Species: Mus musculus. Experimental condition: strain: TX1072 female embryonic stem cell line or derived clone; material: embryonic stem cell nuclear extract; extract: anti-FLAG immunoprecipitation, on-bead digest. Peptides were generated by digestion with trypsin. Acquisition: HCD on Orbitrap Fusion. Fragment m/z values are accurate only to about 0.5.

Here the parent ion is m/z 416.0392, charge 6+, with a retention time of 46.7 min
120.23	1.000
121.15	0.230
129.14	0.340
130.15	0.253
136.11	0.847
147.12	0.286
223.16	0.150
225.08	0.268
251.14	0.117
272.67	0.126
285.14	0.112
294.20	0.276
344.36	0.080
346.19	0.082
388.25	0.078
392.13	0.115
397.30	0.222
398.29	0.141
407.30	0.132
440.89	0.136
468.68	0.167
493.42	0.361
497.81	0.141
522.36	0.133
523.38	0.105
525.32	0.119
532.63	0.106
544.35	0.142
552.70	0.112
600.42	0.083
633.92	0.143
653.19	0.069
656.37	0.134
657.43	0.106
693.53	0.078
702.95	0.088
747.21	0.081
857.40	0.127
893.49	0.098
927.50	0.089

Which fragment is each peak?
m/z 147.12: y1+
m/z 294.20: y2+
m/z 407.30: y3+
m/z 544.35: y4+
m/z 272.67: y4++
m/z 346.19: y5++
m/z 893.49: y7+
m/z 653.19: y17+++
m/z 702.95: b12++
m/z 129.14: y1-H2O+
m/z 120.23: imm. F
m/z 136.11: imm. Y

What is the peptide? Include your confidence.
FYSHMVRPGDLTGHSDFHLFK
Match confidence: 99%

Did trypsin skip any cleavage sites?
No missed cleavages.

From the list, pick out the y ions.
y1, y2, y3, y4, y5, y7 and y17.

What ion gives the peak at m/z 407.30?
The identity of the m/z 407.30 peak is y3+: the last 3 residues (LFK), charge 1+.